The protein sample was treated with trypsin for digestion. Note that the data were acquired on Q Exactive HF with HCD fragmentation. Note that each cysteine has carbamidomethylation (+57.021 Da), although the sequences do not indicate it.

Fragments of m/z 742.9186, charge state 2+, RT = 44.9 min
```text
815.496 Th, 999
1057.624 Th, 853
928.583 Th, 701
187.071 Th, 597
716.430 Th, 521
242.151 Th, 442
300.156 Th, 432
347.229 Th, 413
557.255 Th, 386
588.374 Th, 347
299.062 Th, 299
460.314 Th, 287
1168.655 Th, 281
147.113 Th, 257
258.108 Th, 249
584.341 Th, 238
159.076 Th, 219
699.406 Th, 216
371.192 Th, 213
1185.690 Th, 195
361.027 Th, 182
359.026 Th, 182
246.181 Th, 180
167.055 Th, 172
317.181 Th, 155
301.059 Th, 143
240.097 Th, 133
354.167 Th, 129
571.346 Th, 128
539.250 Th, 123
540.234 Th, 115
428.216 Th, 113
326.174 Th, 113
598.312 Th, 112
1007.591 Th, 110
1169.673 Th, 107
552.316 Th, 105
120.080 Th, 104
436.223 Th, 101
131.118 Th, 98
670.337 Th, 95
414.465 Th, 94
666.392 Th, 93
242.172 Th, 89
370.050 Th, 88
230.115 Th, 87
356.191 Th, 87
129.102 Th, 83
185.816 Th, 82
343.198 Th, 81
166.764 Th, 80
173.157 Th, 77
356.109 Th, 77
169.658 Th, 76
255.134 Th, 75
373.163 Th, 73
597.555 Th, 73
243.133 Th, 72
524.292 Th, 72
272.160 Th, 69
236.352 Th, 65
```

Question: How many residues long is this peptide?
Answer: A total of 13 residues.

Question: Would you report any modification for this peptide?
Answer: No.

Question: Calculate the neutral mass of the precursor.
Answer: Using (m/z − 1.00728) × 2, the mass is 1483.823 Da.

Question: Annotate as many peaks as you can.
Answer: 147.113 is y1, 246.181 is y2, 347.229 is y3, 460.314 is y4, 588.374 is y5, 716.430 is y6, 815.496 is y7, 928.583 is y8, 1057.624 is y9, 1185.690 is y10, 187.071 is b2, 300.156 is b3, 428.216 is b4, 557.255 is b5, 670.337 is b6, 129.102 is y1-H2O, 571.346 is y5-NH3, 699.406 is y6-NH3, 1168.655 is y10-NH3, 584.341 is y10-H2O^2, 539.250 is b5-H2O, 540.234 is b5-NH3, 159.076 is a2, 272.160 is a3, 230.115 is QE-CO internal, 240.097 is QE-H2O internal, 242.151 is LQ internal, 243.133 is EI internal, 258.108 is QE internal, 343.198 is QLT internal, 356.191 is VQQ internal, 371.192 is LQE internal

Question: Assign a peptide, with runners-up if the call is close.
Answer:
  DALQEIVQQLTVK | 99%

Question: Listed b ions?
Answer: b2, b3, b4, b5 and b6.

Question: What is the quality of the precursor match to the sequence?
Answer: The theoretical value, m/z 742.9196, yields a relative error of -1.3 ppm.

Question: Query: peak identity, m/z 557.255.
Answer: m/z 557.255 represents b5, namely the first 5 residues (DALQE), charge 1+.